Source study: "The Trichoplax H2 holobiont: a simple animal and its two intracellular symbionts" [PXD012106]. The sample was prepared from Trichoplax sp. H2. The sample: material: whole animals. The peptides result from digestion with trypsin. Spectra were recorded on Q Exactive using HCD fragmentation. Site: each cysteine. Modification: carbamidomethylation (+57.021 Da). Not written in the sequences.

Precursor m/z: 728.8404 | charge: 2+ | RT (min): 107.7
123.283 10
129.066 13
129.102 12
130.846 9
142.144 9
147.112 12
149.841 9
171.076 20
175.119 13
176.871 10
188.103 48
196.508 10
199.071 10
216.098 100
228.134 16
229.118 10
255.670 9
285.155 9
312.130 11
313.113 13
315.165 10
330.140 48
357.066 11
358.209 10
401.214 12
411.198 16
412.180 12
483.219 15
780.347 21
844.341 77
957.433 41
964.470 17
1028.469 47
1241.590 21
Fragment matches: {"y1 +K": 147.112, "y7": 844.341, "y8 +L": 957.433, "y9 +A": 1028.469, "y12 +GGV": 1241.590, "b2 +NT": 216.098, "b4 +GG": 330.140, "y1-H2O": 129.102, "y7-CH4SO": 780.347, "y9-CH4SO": 964.470, "b2-NH3": 199.071, "b4-H2O": 312.130, "b4-NH3": 313.113, "b5-H2O": 411.198, "b5-NH3": 412.180, "b6-NH3": 483.219, "a2": 188.103, "int(GVA)": 228.134, "int(GGVA)": 285.155, "int(TGGV)": 315.165}
Peptide candidates:
* NTGGVALGM(ox)YNTDK - 90%
PTMs: oxidation on M9 | Mass error: -0.1 ppm | Share of listed intensity explained: 78% | Measured neutral mass: 1455.666 Da | Order not fixed by the main ion series: N1-T2, G8-D13